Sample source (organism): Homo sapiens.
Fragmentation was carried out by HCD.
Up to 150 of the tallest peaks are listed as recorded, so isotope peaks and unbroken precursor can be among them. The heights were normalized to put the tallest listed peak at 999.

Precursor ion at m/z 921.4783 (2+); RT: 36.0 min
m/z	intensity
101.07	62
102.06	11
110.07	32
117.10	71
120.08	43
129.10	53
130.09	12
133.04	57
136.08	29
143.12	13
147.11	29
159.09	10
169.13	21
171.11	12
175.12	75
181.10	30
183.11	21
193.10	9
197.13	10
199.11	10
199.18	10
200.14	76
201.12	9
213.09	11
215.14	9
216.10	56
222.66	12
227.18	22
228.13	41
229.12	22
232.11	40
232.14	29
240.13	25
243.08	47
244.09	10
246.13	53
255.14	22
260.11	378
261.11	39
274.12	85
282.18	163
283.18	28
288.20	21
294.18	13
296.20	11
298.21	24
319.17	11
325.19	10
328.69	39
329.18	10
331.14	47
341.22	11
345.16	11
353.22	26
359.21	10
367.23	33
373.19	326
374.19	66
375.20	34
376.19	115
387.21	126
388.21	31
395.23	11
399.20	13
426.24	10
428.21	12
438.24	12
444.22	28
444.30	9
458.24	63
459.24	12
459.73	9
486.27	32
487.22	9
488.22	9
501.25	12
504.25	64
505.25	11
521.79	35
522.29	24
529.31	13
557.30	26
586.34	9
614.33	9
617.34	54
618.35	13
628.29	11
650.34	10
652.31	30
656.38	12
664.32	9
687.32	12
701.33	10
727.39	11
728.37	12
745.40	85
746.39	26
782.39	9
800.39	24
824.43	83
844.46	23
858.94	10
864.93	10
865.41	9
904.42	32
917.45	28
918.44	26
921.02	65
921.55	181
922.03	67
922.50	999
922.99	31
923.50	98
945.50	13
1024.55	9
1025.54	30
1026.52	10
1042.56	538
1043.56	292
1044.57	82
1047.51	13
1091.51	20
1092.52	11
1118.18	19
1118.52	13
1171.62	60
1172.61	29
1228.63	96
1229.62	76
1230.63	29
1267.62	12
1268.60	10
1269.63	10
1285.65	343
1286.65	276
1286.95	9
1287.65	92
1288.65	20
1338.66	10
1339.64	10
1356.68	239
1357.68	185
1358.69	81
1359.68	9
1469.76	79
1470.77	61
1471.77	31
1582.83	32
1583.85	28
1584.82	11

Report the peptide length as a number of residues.
18 amino acid residues.

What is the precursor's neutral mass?
The expression (m/z − 1.00728) × 2 evaluates to 1840.942 Da.

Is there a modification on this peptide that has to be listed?
Yes, this peptide has carbamidomethylation on C2.

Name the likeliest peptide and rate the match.
VC(+57.02)LLAGGEPTVQLQGSGR
Confidence: 0.99
Other possibilities: nothing close

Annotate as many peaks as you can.
m/z 175.12: y1+
m/z 232.14: y2+
m/z 319.17: y3+
m/z 376.19: y4+
m/z 504.25: y5+
m/z 617.34: y6+
m/z 745.40: y7+
m/z 844.46: y8+
m/z 945.50: y9+
m/z 1042.56: y10+
m/z 521.79: y10++
m/z 1228.63: y12+
m/z 1285.65: y13+
m/z 1356.68: y14+
m/z 1469.76: y15+
m/z 1582.83: y16+
m/z 260.11: b2+
m/z 373.19: b3+
m/z 486.27: b4+
m/z 614.33: b6+
m/z 800.39: b8+
m/z 487.22: y5-NH3+
m/z 727.39: y7-H2O+
m/z 728.37: y7-NH3+
m/z 1024.55: y10-H2O+
m/z 1025.54: y10-NH3+
m/z 1267.62: y13-H2O+
m/z 1339.64: y14-NH3+
m/z 782.39: b8-H2O+
m/z 232.11: a2+
m/z 586.34: a6+
m/z 171.11: PT-CO internal
m/z 181.10: PT-H2O internal
m/z 183.11: TV-H2O internal
m/z 199.11: PT internal
m/z 199.18: LL-CO internal
m/z 200.14: VQ-CO internal
m/z 201.12: TV internal
m/z 227.18: LL internal
m/z 228.13: VQ internal
m/z 244.09: GGE internal
m/z 246.13: C(+57.02)L-CO internal
m/z 274.12: C(+57.02)L internal
m/z 298.21: LLA internal
m/z 329.18: TVQ internal
m/z 341.22: VQL internal
m/z 387.21: C(+57.02)LL internal
m/z 426.24: PTVQ internal
m/z 101.07: imm. Q
m/z 102.06: imm. E
m/z 133.04: imm. C(cam)
m/z 261.11: b2+ 13C
m/z 374.19: b3+ 13C
m/z 375.20: b3+ 13C2
m/z 388.21: C(+57.02)LL internal 13C
m/z 505.25: y5+ 13C
m/z 522.29: y10++ 13C
m/z 1043.56: y10+ 13C
m/z 1044.57: y10+ 13C2
m/z 1229.62: y12+ 13C
m/z 1230.63: y12+ 13C2
m/z 1286.65: y13+ 13C
m/z 1287.65: y13+ 13C2
m/z 1288.65: y13+ 13C3
m/z 1357.68: y14+ 13C
m/z 1358.69: y14+ 13C2
m/z 1470.77: y15+ 13C
m/z 1471.77: y15+ 13C2
m/z 1583.85: y16+ 13C

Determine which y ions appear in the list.
y1, y2, y3, y4, y5, y6, y7, y8, y9, y10, y12, y13, y14, y15 and y16.

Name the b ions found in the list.
b2, b3, b4, b6 and b8.